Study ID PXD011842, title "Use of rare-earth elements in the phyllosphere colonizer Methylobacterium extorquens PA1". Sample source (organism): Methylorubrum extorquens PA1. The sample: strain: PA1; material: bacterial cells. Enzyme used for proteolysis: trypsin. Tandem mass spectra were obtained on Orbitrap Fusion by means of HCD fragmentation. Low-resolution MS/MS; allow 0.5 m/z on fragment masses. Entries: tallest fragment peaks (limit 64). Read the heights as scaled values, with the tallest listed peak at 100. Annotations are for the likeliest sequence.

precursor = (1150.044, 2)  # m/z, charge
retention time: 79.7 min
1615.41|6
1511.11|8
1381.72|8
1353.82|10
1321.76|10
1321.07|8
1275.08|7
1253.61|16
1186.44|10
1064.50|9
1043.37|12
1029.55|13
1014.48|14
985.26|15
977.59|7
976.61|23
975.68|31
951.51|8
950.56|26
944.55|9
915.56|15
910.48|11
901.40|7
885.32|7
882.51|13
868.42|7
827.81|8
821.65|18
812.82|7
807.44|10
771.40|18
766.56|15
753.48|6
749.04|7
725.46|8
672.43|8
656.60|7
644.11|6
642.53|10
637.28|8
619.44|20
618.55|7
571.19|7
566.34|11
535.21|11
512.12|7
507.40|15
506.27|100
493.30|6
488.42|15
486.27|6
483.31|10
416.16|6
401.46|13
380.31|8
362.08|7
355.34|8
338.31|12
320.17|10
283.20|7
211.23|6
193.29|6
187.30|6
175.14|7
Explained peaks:
m/z 175.14: y(1)+
m/z 320.17: y(2)-H2O+
m/z 338.31: y(2)+
m/z 401.46: b(4)+
m/z 488.42: b(5)+ or y(4)-H2O+
m/z 506.27: y(4)+
m/z 507.40: y(4)+ isotope
m/z 571.19: b(6)-H2O+
m/z 618.55: y(11)-H2O++
m/z 619.44: y(5)+
m/z 672.43: b(7)-H2O+ or y(6)-H2O+
m/z 771.40: b(8)-H2O+
m/z 901.40: b(9)-NH3+
m/z 950.56: y(8)+
m/z 951.51: y(8)+ isotope
m/z 975.68: b(10)+
m/z 976.61: b(10)+ isotope
m/z 1029.55: b(11)-NH3+
m/z 1064.50: y(20)++
m/z 1253.61: y(11)+
m/z 1321.76: a(14)+
m/z 1381.72: y(13)+
Call: N[+0.9840]GIDSTTVEGASDTPYALPAYR, fairly high, 90%
Chemical formula: C99H151N25O38 | Share of listed intensity explained: 50% | Cleavages seen: 10 of 21